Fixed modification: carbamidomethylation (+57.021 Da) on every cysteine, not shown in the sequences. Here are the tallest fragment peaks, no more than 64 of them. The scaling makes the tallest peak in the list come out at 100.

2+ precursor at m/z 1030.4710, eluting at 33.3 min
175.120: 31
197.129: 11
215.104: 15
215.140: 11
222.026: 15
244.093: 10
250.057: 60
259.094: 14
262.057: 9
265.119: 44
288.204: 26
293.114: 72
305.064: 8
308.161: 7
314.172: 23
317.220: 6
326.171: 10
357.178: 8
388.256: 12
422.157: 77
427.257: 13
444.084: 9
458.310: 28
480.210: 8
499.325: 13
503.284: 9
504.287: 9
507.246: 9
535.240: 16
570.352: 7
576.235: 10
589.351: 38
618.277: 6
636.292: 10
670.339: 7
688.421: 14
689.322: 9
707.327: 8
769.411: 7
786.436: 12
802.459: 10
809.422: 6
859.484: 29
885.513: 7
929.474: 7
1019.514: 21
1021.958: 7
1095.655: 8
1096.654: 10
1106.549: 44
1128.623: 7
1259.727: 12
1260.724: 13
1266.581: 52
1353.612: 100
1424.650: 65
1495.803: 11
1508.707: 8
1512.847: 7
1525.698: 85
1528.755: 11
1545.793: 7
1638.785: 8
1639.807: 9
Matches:
* YEEITASCSCGNVMK[+42.0106]IR (0.90)
Mods: acetylation on K15 | Monoisotopic mass: 2058.9173 Da | Error: +4.9 ppm | Matched intensity: 67% | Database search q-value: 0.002 | Neutral mass: 2058.927 Da | Order not fixed by the main ion series: Y1-E2
Peaks accounted for:
175.120: 31 [y1]
197.129: 11 [int(IT-18)]
215.104: 15 [?]
215.140: 11 [int(IT)]
222.026: 15 [?]
244.093: 10 [?]
250.057: 60 [?]
259.094: 14 [int(EE)]
262.057: 9 [?]
265.119: 44 [a2]
288.204: 26 [y2]
293.114: 72 [b2]
305.064: 8 [?]
308.161: 7 [?]
314.172: 23 [?]
317.220: 6 [?]
326.171: 10 [?]
357.178: 8 [?]
388.256: 12 [?]
422.157: 77 [b3]
427.257: 13 [?]
444.084: 9 [?]
458.310: 28 [y3]
480.210: 8 [?]
499.325: 13 [?]
503.284: 9 [?]
504.287: 9 [?]
507.246: 9 [a4]
535.240: 16 [b4]
570.352: 7 [?]
576.235: 10 [?]
589.351: 38 [y4]
618.277: 6 [b5-18]
636.292: 10 [b5]
670.339: 7 [?]
688.421: 14 [y5]
689.322: 9 [b6-18]
707.327: 8 [b6]
769.411: 7 [?]
786.436: 12 [?]
802.459: 10 [y6]
809.422: 6 [?]
859.484: 29 [y7]
885.513: 7 [?]
929.474: 7 [?]
1019.514: 21 [y8]
1021.958: 7 [parent-17^2]
1095.655: 8 [?]
1096.654: 10 [?]
1106.549: 44 [y9]
1128.623: 7 [?]
1259.727: 12 [?]
1260.724: 13 [?]
1266.581: 52 [y10]
1353.612: 100 [y11]
1424.650: 65 [y12]
1495.803: 11 [?]
1508.707: 8 [?]
1512.847: 7 [?]
1525.698: 85 [y13]
1528.755: 11 [?]
1545.793: 7 [?]
1638.785: 8 [y14]
1639.807: 9 [?]

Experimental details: Sample details: method: data-dependent acquisition. Protease used: trypsin. MS/MS fragmentation: HCD.